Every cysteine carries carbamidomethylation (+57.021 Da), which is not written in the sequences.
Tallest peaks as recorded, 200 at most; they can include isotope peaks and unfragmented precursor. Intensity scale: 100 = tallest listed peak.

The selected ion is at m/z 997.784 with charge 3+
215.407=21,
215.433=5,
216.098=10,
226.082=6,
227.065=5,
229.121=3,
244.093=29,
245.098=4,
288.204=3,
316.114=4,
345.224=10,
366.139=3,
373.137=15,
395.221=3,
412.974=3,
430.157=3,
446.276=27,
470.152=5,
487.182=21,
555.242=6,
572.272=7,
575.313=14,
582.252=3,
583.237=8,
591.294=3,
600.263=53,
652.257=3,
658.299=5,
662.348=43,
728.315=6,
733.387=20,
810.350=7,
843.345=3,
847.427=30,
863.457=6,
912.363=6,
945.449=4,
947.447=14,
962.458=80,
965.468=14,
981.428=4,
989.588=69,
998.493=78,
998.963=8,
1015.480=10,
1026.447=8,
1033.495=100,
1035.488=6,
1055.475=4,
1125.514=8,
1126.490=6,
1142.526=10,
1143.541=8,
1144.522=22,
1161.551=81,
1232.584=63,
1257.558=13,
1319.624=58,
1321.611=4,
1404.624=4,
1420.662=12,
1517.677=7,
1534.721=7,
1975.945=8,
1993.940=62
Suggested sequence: DQENIQDSLVDAENTSAQADNASETGLR - very high
Modifications: none; Calculated mass: 2990.3337 Da; Intensity explained: 69%; Cleavages seen: 22 of 27
Labelled peaks:
1033.50	y10+
1161.55	y11+
962.46	y9+
1232.58	y12+
1319.62	y13+
600.26	b5+
662.35	y6+
847.43	y8+
244.09	b2+
446.28	y4+
1144.52	y11-NH3+
487.18	b4+
733.39	y7+
373.14	b3+
575.31	y5+
1257.56	b11+
1420.66	y14+
345.22	y3+
216.10	a2+
1015.48	y10-H2O+
1142.53	b10+
1026.45	b9-NH3+
583.24	b5-NH3+
1125.51	b10-NH3+
1534.72	y15+
572.27	y11-H2O++
1517.68	y15-NH3+
226.08	b2-H2O+
912.36	b8-H2O+
728.32	b6+
470.15	b4-NH3+
227.07	b2-NH3+
316.11	int DAE
245.10	b2+ isotope
288.20	y2+
582.25	b5-H2O+
843.35	b7+
430.16	int DAEN

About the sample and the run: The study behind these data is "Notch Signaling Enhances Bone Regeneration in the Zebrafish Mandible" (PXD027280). Sampled organism(s): Danio rerio. Recorded for this sample: material: regenerating mandible tissue. The proteins underwent trypsin digestion. The data come from Q Exactive HF. Fragments with a clear isotope pattern were recalculated as singly charged ions.